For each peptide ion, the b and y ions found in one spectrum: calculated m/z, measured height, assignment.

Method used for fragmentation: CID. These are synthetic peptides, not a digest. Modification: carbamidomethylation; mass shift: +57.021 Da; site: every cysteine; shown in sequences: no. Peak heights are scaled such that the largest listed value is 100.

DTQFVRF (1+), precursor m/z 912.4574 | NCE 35
345.140   1 (b(3))
492.209   6 (b(4))
568.324   2 (y(4))
591.277   2 (b(5))
696.383   2 (y(5))
747.378   8 (b(6))
797.430   100 (y(6))

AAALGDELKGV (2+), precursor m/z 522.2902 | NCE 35
175.108   13 (y(2))
214.119   26 (b(3))
303.203   18 (y(3))
327.203   22 (b(4))
384.224   9 (b(5))
416.287   15 (y(4))
435.240   7 (b(9)(2+))
451.253   37 (y(9)(2+))
463.751   17 (b(10)(2+))
486.772   4 (y(10)(2+))
499.251   32 (b(6))
545.329   8 (y(5))
628.294   6 (b(7))
660.356   19 (y(6))
717.378   100 (y(7))
741.378   27 (b(8))
830.462   27 (y(8))
869.473   50 (b(9))
901.499   17 (y(9))
926.494   19 (b(10))

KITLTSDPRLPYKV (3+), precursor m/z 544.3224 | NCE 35
436.771   100 (y(7)(2+))
693.393   1 (b(12)(2+))
695.390   3 (y(12)(2+))
751.932   5 (y(13)(2+))
757.440   2 (b(13)(2+))
759.425   46 (b(7))

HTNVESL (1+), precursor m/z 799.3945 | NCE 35
239.114   10 (b(2))
348.177   5 (y(3))
353.157   8 (b(3))
447.245   1 (y(4))
452.225   53 (b(4))
561.288   10 (y(5))
581.268   100 (b(5))
662.336   7 (y(6))
668.300   45 (b(6))

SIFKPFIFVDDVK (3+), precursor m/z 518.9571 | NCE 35
201.123   7 (b(2))
246.181   3 (y(2))
361.690   10 (y(6)(2+))
417.250   5 (b(7)(2+))
418.232   2 (y(7)(2+))
476.235   7 (y(4))
490.784   3 (b(8)(2+))
491.766   3 (y(8)(2+))
540.318   3 (b(9)(2+))
575.304   11 (y(5))
604.340   2 (y(10)(2+))
655.345   2 (b(11)(2+))
677.874   100 (y(11)(2+))
720.408   5 (b(6))
722.372   13 (y(6))
833.492   9 (b(7))
835.456   1 (y(7))
980.560   2 (b(8))
1079.577   1 (y(9))